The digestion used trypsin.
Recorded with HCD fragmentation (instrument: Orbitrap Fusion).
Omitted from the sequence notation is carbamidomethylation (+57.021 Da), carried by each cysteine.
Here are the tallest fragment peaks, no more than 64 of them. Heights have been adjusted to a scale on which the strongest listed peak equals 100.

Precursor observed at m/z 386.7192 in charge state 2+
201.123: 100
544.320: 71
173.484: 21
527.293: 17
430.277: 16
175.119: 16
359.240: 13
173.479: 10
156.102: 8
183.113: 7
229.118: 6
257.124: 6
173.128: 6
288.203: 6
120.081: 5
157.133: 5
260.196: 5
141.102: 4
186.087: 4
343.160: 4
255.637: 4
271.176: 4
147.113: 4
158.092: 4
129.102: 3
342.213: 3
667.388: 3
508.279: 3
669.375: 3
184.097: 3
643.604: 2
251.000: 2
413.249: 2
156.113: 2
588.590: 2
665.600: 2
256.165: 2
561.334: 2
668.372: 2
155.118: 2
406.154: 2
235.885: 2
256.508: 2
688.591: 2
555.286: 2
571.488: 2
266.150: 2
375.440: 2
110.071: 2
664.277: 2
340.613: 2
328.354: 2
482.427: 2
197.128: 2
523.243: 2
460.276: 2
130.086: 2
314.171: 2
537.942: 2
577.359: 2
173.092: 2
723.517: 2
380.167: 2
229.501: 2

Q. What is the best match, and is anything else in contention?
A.
- DINAAIR (prob. 0.99)

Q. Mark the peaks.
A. 158.092 y1-NH3; 175.119 y1; 186.087 int. NA; 201.123 a2; 229.118 b2; 256.165 int. AAI; 257.124 int. NAA; 271.176 y2-NH3; 288.203 y2; 342.213 y3-NH3; 343.160 b3; 359.240 y3; 413.249 y4-NH3; 430.277 y4; 527.293 y5-NH3; 544.320 y5

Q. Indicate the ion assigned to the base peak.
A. m/z 201.123 represents a2, namely the first 2 residues (DI), charge 1+, minus CO.

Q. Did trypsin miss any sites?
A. None.

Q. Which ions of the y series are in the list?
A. y1, y2, y3, y4 and y5.